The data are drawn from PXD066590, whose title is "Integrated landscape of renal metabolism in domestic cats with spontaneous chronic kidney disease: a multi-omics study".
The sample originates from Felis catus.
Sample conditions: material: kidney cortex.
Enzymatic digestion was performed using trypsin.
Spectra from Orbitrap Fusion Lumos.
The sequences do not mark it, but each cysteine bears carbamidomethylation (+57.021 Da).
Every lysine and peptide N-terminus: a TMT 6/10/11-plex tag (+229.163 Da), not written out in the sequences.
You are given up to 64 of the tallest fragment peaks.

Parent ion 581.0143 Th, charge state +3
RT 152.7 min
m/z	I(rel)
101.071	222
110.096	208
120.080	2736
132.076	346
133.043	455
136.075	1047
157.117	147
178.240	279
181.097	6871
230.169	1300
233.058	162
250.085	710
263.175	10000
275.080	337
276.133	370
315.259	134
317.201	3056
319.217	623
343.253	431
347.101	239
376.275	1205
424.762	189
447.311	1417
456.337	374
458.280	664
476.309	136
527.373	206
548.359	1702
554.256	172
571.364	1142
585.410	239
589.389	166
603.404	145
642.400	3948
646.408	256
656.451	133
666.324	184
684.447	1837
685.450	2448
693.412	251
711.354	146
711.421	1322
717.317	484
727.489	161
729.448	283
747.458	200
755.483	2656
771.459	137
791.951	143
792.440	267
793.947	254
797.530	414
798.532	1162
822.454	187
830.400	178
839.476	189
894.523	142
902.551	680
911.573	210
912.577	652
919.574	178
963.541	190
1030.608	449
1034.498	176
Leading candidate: IIADIFQYTAK
Chance of being right: 99%
Modified residues: only the fixed ones
Molecular formula: C77[13C]8H135N15[15N]2O21
Calculated mass: 1740.0228 Da
Precursor error: -1.0 ppm
Backbone bonds with an ion: 10 of 10
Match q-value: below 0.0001
Residues whose order the peaks leave open: none
Peak assignments: imm. Q at 101.071 | imm. F at 120.080 | imm. Y at 136.075 | whole tag at 230.169 | a1 at 315.259 | b1 at 343.253 | y1 at 376.275 | y2 at 447.311 | b2 at 456.337 | b3 at 527.373 | y3 at 548.359 | b4 at 642.400 | y4-H2O at 693.412 | y4 at 711.421 | a5 at 727.489 | b5 at 755.483 | y5-NH3 at 822.454 | y5 at 839.476 | b6 at 902.551 | b7 at 1030.608